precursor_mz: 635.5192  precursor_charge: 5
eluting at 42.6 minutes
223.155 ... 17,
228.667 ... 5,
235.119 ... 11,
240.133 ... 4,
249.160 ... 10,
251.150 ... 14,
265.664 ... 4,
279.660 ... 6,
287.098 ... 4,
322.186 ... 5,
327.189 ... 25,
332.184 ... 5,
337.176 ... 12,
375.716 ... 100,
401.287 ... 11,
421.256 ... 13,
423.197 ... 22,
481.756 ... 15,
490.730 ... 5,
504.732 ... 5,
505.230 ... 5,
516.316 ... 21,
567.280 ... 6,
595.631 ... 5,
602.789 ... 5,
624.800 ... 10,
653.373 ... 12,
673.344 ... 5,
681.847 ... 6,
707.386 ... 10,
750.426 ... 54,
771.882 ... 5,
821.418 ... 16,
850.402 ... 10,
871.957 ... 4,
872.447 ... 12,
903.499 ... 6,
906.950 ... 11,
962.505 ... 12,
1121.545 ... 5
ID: HIAVHDGDYITKGEYIIDGNPDPHDILR (0.99)
Modifications: none
Chemical formula: C141H213N39O45
Monoisotopic mass: 3172.5578 Da
Precursor mass error: +0.6 ppm
Intensity explained: 81%
Bonds covered: 17 of 27
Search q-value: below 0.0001
Neutral mass: 3172.560 Da
Peak labels:
ion	m/z
a2	223.155
PH internal	235.119
b2	251.150
b5^2	279.660
DGN internal	287.098
b3	322.186
y5^2	327.189
b6^2	337.176
y6^2	375.716
y3	401.287
b4	421.256
b8^2	423.197
y8^2	481.756
b9^2	504.732
b9^2+i	505.230
y4	516.316
y10^2	567.280
b11-H2O^2	602.789
y11^2	624.800
y5	653.373
b6	673.344
y6	750.426
b15^2	850.402
b16^2	906.950
y8	962.505
b10	1121.545

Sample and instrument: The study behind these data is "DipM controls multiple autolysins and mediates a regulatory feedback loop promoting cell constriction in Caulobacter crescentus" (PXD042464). Organism of origin: Caulobacter vibrioides. The sample: strain: NA1000 derivative; material: cells; extract: anti-FLAG co-immunoprecipitation after formaldehyde crosslinking. For digestion, trypsin was used. The measurements used Q Exactive Plus as the mass spectrometer and HCD for fragmentation.